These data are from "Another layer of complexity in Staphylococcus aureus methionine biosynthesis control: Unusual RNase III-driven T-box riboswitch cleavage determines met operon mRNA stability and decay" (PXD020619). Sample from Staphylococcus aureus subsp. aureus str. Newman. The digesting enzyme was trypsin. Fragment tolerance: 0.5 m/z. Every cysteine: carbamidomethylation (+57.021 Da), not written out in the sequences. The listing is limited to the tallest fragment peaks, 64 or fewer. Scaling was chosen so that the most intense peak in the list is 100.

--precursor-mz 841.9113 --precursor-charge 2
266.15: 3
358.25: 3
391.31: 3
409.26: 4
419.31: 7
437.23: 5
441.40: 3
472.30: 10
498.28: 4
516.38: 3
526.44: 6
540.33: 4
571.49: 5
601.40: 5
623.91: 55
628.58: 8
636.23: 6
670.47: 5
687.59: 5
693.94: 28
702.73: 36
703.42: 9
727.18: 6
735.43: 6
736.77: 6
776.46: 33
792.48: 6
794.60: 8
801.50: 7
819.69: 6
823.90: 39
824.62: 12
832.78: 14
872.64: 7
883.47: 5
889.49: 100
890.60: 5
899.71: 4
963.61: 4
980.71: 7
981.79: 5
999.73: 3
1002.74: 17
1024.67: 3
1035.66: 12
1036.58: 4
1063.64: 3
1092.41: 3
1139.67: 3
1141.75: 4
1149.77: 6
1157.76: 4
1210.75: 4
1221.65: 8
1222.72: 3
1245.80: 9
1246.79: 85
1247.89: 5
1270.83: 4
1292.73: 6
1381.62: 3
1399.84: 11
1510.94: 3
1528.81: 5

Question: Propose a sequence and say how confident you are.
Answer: YDGTPFLPHEIEEK[+8.0142], 99%

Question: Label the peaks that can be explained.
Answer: y(4) (526.44), y(6) (792.48), y(7) (889.49), y(8) (1002.74), y(9) (1149.77), y(10) (1246.79), y(10)^2 (623.91), y(12)^2 (702.73), b(4) (437.23), b(7) (794.60), b(10) (1157.76), b(11) (1270.83), b(12) (1399.84), b(13) (1528.81), y(7)-NH3 (872.64), y(12)-H2O^2 (693.94), b(4)-H2O (419.31), b(5)-H2O (516.38), b(7)-H2O (776.46), b(10)-H2O (1139.67), b(13)-H2O (1510.94), a(4) (409.26), precursor-H2O^2 (832.78), y(7) isotope (890.60), y(10) isotope (1247.89)

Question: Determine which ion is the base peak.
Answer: The annotation at m/z 889.49 is y(7), which stands for the last 7 residues (PHEIEEK), charge 1+.

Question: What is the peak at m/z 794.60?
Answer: The ion b(7) accounts for m/z 794.60: the first 7 residues (YDGTPFL), charge 1+.